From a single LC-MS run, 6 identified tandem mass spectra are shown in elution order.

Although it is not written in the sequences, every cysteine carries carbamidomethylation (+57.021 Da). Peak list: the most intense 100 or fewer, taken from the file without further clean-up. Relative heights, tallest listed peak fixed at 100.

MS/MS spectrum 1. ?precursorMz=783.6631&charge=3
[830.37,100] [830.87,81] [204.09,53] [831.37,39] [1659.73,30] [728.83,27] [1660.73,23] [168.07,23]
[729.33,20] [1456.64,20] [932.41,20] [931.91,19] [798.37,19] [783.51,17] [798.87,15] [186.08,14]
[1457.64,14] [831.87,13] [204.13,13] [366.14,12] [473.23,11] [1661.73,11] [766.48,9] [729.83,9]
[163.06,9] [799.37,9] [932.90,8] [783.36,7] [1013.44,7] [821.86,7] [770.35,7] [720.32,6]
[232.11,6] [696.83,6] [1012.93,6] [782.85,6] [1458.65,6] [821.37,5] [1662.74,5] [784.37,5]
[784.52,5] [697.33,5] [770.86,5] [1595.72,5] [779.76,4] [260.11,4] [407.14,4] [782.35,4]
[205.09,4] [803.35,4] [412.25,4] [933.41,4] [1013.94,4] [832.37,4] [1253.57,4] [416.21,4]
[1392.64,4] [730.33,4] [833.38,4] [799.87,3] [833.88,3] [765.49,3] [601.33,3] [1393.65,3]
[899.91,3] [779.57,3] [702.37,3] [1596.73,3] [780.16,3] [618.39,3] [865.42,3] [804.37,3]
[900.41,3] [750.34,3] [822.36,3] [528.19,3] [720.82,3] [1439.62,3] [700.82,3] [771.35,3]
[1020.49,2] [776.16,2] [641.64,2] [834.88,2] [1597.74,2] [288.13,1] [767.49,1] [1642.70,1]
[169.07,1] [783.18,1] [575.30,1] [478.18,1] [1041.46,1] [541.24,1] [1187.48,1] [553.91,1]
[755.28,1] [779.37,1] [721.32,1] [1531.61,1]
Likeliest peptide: CVM[+15.9949]AN[+892.3172]YTKGPDGK - 90%
Mods: oxidation on M3 and an N-glycan of composition HexNAc2Hex3 on N5 | Formula: C94H153N19O46S2 | Explained intensity: 71%
Explained peaks: y2 +GK (204.13) | y4 +PD (416.21) | y5 +G (473.23) | y6 +K (601.33) | y7 +T (702.37) | b2 +CV (260.11) | b3 +M[+15.9949] (407.14) | b4 +A (478.18) | b6 +NY (755.28) | b9 +TKG (1041.46) | a2 (232.11) | HexNAc-2H2O oxonium (168.07) | HexNAc-H2O oxonium (186.08) | HexNAc oxonium (204.09) | HexHexNAc oxonium (366.14) | Hex2HexNAc oxonium (528.19) | Y1³⁺ (553.91) | Y0²⁺ (728.83) | Y1²⁺ (830.37) | Y2²⁺ (931.91) | Y3²⁺ (1012.93) | Y0 (1456.64) | Y1 (1659.73) | HexNAc-2H2O oxonium+i (169.07) | HexNAc oxonium+i (205.09) | Y0²⁺+i (729.33) | Y0²⁺+2i (729.83) | Y0²⁺+3i (730.33) | Y1²⁺+i (830.87) | Y1²⁺+2i (831.37) | Y1²⁺+3i (831.87) | Y2²⁺+i (932.41) | Y2²⁺+2i (932.90) | Y2²⁺+3i (933.41) | Y3²⁺+i (1013.44) | Y3²⁺+2i (1013.94) | Y0+i (1457.64) | Y0+2i (1458.65) | Y1+i (1660.73) | Y1+2i (1661.73) | Y1+3i (1662.74)

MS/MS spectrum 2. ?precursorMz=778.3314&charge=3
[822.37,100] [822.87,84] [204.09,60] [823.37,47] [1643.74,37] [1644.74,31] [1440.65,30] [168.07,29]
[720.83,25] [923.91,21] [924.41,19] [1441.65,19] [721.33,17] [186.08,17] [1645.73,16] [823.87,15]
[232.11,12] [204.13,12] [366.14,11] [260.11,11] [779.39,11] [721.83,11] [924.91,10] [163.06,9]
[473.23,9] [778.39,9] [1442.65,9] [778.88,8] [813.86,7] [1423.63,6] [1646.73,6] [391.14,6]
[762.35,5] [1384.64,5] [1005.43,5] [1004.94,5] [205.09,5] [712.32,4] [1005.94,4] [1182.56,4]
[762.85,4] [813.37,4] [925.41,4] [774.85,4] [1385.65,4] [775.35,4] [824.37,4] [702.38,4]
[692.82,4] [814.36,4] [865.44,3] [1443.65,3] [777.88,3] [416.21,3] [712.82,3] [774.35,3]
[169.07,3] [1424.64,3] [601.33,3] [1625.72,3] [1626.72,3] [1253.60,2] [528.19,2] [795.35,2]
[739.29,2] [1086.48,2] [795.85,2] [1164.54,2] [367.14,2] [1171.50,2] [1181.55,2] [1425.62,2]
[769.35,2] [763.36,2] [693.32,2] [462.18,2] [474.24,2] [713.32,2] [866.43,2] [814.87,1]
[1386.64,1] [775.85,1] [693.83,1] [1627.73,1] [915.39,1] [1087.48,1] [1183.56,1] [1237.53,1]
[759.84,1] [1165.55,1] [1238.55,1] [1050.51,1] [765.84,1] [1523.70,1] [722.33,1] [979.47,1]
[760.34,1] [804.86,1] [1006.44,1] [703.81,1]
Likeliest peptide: CVMAN[+892.3172]YTKGPDGK - 90%
Mods: an N-glycan of composition HexNAc2Hex3 on N5 | Formula: C94H153N19O45S2 | Explained intensity: 82%
Explained peaks: y2 +GK (204.13) | y4 +PD (416.21) | y5 +G (473.23) | y6 +K (601.33) | y7 +T (702.38) | y8 +Y (865.44) | y10 +AN (1050.51) | y11 +M (1181.55) | b2 +CV (260.11) | b3 +M (391.14) | b4 +A (462.18) | b6 +NY (739.29) | b11 (1237.53) | y11-NH3 (1164.54) | a2 (232.11) | HexNAc-2H2O oxonium (168.07) | HexNAc-H2O oxonium (186.08) | HexNAc oxonium (204.09) | HexHexNAc oxonium (366.14) | Hex2HexNAc oxonium (528.19) | Y0²⁺ (720.83) | Y1²⁺ (822.37) | Y2²⁺ (923.91) | Y3²⁺ (1004.94) | Y0 (1440.65) | Y1 (1643.74) | HexNAc-2H2O oxonium+i (169.07) | HexNAc oxonium+i (205.09) | HexHexNAc oxonium+i (367.14) | y5+i (474.24) | Y0²⁺+i (721.33) | Y0²⁺+2i (721.83) | Y0²⁺+3i (722.33) | Y1²⁺+i (822.87) | Y1²⁺+2i (823.37) | Y1²⁺+3i (823.87) | Y2²⁺+i (924.41) | Y2²⁺+2i (924.91) | Y2²⁺+3i (925.41) | Y3²⁺+i (1005.43) | Y3²⁺+2i (1005.94) | Y3²⁺+3i (1006.44) | y11-NH3+i (1165.55) | Y0+i (1441.65) | Y0+2i (1442.65) | Y0+3i (1443.65) | Y1+i (1644.74) | Y1+2i (1645.73) | Y1+3i (1646.73)

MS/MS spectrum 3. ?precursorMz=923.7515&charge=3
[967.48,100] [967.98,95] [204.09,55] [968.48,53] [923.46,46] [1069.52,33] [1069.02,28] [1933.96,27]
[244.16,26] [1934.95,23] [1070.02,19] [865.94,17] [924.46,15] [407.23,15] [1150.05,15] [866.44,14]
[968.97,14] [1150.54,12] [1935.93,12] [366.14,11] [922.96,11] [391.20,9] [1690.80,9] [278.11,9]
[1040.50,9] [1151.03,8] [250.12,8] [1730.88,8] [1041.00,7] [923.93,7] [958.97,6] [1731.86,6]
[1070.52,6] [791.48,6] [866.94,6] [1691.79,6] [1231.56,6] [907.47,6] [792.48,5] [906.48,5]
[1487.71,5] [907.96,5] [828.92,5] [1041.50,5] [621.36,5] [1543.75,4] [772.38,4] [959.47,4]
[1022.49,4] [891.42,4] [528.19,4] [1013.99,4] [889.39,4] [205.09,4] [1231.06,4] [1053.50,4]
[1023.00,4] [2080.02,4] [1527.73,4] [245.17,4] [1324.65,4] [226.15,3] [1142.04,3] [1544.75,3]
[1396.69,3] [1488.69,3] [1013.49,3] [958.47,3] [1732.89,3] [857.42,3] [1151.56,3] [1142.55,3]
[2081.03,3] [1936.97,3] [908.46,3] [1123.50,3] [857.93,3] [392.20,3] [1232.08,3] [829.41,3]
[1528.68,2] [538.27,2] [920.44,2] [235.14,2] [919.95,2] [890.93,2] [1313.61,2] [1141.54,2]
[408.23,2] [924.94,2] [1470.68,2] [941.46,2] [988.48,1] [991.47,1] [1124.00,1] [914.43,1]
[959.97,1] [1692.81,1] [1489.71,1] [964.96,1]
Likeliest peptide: NYIFSQKN[+1038.3751]DTIYPK - 90%
Mods: an N-glycan of composition HexNAc2Hex3Fuc1 on N8 | Formula: C120H185N21O53 | Explained intensity: 72% | Source protein: Uncharacterized protein (A0A7M7PWV4) | Location: 164-177
Explained peaks: y2 +PK (244.16) | y3 +Y (407.23) | y5 +TI (621.36) | b2 +NY (278.11) | b3 +I (391.20) | b4 +F (538.27) | b11 (1324.65) | b12 +Y (1487.71) | y2-H2O (226.15) | b12-NH3 (1470.68) | a2 (250.12) | HexNAc oxonium (204.09) | HexHexNAc oxonium (366.14) | Hex2HexNAc oxonium (528.19) | Y0²⁺ (865.94) | Y1²⁺ (967.48) | Y1+Fuc²⁺ (1040.50) | Y2²⁺ (1069.02) | Y2+Fuc²⁺ (1142.04) | Y3²⁺ (1150.05) | Y4²⁺ (1231.06) | Y0 (1730.88) | Y1 (1933.96) | Y1+Fuc (2080.02) | HexNAc oxonium+i (205.09) | y2+i (245.17) | b3+i (392.20) | y3+i (408.23) | Y0²⁺+i (866.44) | Y0²⁺+2i (866.94) | Y1²⁺+i (967.98) | Y1²⁺+2i (968.48) | Y1²⁺+3i (968.97) | Y1+Fuc²⁺+i (1041.00) | Y1+Fuc²⁺+2i (1041.50) | Y2²⁺+i (1069.52) | Y2²⁺+2i (1070.02) | Y2²⁺+3i (1070.52) | Y2+Fuc²⁺+i (1142.55) | Y3²⁺+i (1150.54) | Y4²⁺+i (1231.56) | Y1+i (1934.95) | Y1+Fuc+i (2081.03)

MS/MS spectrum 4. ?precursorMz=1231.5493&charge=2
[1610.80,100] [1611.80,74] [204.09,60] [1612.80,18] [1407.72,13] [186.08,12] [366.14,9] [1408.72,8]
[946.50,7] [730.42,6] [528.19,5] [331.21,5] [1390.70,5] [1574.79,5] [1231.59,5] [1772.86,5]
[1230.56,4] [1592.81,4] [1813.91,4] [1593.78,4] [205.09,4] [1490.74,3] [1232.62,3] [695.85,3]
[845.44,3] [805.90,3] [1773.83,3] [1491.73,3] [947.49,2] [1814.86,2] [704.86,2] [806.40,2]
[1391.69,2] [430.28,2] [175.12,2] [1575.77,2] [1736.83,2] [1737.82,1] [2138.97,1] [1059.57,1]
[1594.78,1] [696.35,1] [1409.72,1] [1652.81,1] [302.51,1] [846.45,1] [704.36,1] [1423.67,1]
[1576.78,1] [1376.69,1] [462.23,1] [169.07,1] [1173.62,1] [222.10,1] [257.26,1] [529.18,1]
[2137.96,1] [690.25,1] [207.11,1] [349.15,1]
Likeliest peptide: YAN[+1054.3700]LTDNSVVGVR - 90%
Mods: an N-glycan of composition HexNAc2Hex4 on N3 | Formula: C100H164N20O51 | Explained intensity: 81% | Source protein: Chitin-binding type-2 domain-containing protein (100120933, A0A7M7QHH9) | Location: 296-308
Explained peaks: y1 +R (175.12) | y3 +GV (331.21) | y4 +V (430.28) | y7 +NSV (730.42) | y8 +D (845.44) | y9 +T (946.50) | y10 +L (1059.57) | HexNAc-H2O oxonium (186.08) | HexNAc oxonium (204.09) | HexHexNAc oxonium (366.14) | Hex2HexNAc oxonium (528.19) | Y1²⁺ (805.90) | Y0 (1407.72) | Y1 (1610.80) | HexNAc oxonium+i (205.09) | Y1²⁺+i (806.40) | y8+i (846.45) | y9+i (947.49) | Y0+i (1408.72) | Y0+2i (1409.72) | Y1+i (1611.80) | Y1+2i (1612.80)

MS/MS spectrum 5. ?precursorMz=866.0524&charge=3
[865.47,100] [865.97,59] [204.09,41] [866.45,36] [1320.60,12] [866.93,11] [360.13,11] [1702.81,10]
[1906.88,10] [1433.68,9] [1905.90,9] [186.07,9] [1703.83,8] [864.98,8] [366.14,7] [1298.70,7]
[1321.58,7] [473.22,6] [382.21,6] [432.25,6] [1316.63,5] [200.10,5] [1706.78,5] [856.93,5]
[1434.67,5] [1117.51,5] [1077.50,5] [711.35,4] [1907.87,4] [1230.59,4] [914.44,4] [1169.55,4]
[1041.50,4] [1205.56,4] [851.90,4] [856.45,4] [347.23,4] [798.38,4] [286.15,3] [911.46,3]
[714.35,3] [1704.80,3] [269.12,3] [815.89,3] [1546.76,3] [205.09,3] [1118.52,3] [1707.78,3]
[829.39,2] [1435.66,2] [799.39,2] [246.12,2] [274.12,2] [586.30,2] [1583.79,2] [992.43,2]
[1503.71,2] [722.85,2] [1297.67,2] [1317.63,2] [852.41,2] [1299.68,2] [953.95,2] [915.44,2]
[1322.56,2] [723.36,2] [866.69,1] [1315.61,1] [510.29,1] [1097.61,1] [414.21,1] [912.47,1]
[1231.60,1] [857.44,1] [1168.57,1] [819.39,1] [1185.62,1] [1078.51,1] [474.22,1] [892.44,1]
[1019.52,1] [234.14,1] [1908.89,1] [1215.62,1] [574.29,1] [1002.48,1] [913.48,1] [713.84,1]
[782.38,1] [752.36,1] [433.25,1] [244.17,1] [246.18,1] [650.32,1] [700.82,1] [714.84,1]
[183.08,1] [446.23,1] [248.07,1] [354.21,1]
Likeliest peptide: AQCIIDQYSN[+892.3172]YTVK picked at isotope +1 - 90%
Mods: an N-glycan of composition HexNAc2Hex3 on N10 | Formula: C108H171N21O50S | Explained intensity: 27% | Source protein: Membrane metallo-endopeptidase-like 1 (A0A7M7H6E2) | Location: 617-630
Explained peaks: y2 +VK (246.18) | y3 +T (347.23) | y4 +Y (510.29) | y6 +SN (711.35) | y8 +QY (1002.48) | y9 +D (1117.51) | y10 +I (1230.59) | y12 +CI (1503.71) | y12²⁺ (752.36) | b2 +AQ (200.10) | b3 +C (360.13) | b4 +I (473.22) | b5 +I (586.30) | b7 +DQ (829.39) | b8 +Y (992.43) | b2-NH3 (183.08) | HexNAc-H2O oxonium (186.07) | HexNAc oxonium (204.09) | HexHexNAc oxonium (366.14) | Y0²⁺ (851.90) | Y0 (1702.81) | Y1 (1905.90) | int CI-CO (246.12) | int CI (274.12) | HexNAc oxonium+i (205.09) | y9+i (1118.52) | y10+i (1231.60) | Y0+i (1703.83)

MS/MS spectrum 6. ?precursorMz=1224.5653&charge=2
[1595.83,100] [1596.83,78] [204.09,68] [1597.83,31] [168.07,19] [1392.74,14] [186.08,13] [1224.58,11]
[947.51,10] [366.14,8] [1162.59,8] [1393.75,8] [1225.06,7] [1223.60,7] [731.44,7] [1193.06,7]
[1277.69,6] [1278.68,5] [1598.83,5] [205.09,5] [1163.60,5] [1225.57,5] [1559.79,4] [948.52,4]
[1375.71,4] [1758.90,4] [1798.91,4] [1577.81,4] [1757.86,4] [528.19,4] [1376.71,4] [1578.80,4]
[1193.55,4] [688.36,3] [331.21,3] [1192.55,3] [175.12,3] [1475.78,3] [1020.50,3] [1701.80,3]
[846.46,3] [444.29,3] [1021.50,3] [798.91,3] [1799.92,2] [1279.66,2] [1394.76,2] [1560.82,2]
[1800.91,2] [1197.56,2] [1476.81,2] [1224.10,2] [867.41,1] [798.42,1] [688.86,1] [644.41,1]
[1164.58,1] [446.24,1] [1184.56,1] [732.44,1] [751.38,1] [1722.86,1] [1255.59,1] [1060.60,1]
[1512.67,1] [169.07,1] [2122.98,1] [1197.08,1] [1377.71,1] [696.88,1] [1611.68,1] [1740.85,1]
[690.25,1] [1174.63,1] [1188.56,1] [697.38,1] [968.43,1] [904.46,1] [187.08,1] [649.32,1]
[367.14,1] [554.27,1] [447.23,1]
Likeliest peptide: FAN[+1054.3700]ITDSSIIGVR picked at isotope +1 - 90%
Mods: an N-glycan of composition HexNAc2Hex4 on N3 | Formula: C101H167N19O50 | Explained intensity: 74% | Source protein: Chitin-binding type-2 domain-containing protein (100122740, A0A7M7HDI1) | Location: 292-304
Explained peaks: y1 +R (175.12) | y3 +GV (331.21) | y4 +I (444.29) | y6 +SI (644.41) | y7 +S (731.44) | y8 +D (846.46) | y9 +T (947.51) | y10 +I (1060.60) | b4 (446.24) | HexNAc-2H2O oxonium (168.07) | HexNAc-H2O oxonium (186.08) | HexNAc oxonium (204.09) | HexHexNAc oxonium (366.14) | Hex2HexNAc oxonium (528.19) | Y1²⁺ (798.42) | Y0 (1392.74) | Y1 (1595.83) | Y2 (1798.91) | Y4 (2122.98) | HexNAc-2H2O oxonium+i (169.07) | HexNAc-H2O oxonium+i (187.08) | HexNAc oxonium+i (205.09) | HexHexNAc oxonium+i (367.14) | y7+i (732.44) | y9+i (948.52) | Y0+i (1393.75) | Y0+2i (1394.76) | Y1+i (1596.83) | Y1+2i (1597.83) | Y1+3i (1598.83) | Y2+i (1799.92) | Y2+2i (1800.91)

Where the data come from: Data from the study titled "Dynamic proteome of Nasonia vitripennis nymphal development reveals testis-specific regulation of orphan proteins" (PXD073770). Source organism: Nasonia vitripennis. The proteins had been digested by trypsin. Note that the instrument was Q Exactive HF.